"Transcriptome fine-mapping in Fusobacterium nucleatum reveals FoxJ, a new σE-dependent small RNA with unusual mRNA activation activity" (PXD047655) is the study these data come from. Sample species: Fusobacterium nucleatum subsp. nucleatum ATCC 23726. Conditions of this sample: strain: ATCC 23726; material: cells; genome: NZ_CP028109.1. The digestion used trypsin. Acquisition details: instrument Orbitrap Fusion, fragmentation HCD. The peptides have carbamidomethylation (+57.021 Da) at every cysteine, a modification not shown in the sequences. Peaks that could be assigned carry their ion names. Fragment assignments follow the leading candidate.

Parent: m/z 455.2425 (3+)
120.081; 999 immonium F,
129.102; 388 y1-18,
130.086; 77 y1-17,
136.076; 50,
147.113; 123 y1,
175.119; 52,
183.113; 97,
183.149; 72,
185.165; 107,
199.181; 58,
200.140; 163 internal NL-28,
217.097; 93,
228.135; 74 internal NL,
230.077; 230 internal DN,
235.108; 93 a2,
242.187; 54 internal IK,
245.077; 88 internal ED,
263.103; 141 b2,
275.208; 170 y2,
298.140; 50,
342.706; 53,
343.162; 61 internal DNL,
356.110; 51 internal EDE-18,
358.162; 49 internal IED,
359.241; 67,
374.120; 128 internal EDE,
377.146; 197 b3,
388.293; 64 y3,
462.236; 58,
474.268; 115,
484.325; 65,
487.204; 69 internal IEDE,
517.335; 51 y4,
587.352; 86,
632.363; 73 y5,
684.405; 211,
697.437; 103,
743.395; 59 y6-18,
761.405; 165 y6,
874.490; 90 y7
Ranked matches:
  FDNLIEDEIKK: confident, 99%
Modified residues: none
Theoretical neutral mass: 1362.7031 Da
Error: +1.9 ppm
Backbone bonds with an ion: 9 of 10
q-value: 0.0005
Neutral mass: 1362.706 Da
Stretches of unproven order: F1-D2